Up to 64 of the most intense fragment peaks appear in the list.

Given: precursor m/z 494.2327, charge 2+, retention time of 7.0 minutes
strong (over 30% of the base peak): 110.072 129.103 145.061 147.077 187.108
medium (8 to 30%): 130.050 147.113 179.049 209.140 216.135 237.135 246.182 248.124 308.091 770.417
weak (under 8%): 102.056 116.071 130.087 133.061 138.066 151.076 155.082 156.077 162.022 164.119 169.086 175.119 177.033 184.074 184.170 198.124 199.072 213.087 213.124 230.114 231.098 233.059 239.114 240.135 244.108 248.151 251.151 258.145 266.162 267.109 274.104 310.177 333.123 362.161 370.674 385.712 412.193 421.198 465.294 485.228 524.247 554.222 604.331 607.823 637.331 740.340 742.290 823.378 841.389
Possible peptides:
1) KEEHLCTQ [99%]
PTMs: none
Elemental formula: C40H66N12O15S
Theoretical neutral mass: 986.4491 Da
Explained intensity: 31%
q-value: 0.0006
Protein: Tropomyosin 3, related sequence 7 (Tpm3-rs7, D3Z2H9)
Location: 228-235
Measured neutral mass: 986.451 Da
Assigned peaks: 102.056 is imm E, 110.072 is imm H, 130.050 is y1-NH3+, 147.077 is y1+, 230.114 is y2-H2O+, 231.098 is y2-NH3+, 240.135 is b2-H2O+, 248.124 is y2+, 258.145 is b2+, 333.123 is y3-H2O+, 362.161 is b6-NH3++, 370.674 is b6++, 412.193 is b7-H2O++, 421.198 is b7++, 485.228 is precursor-H2O++, 524.247 is b4+, 637.331 is b5+, 740.340 is b6+, 823.378 is b7-H2O+, 841.389 is b7+

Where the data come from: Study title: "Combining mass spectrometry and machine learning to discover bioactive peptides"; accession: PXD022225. Sampled organism(s): Mus musculus. Peptidome map of seven metabolically active mouse tissues (liver, muscle, ileum, brain, pancreas, epididymal and subcutaneous fat) from four diabetes-research mouse groups: leptin receptor-deficient db/db versus db/+ on C57BL/KS, and C57BL/6J on low-fat versus high-fat diet, with 12 animals per group. The data were used to train a machine learning model that ranks candidate bioactive peptides, some of which were then tested for function. Was there a digestion step? No, the peptides were measured without protease treatment. The fragmentation method was HCD.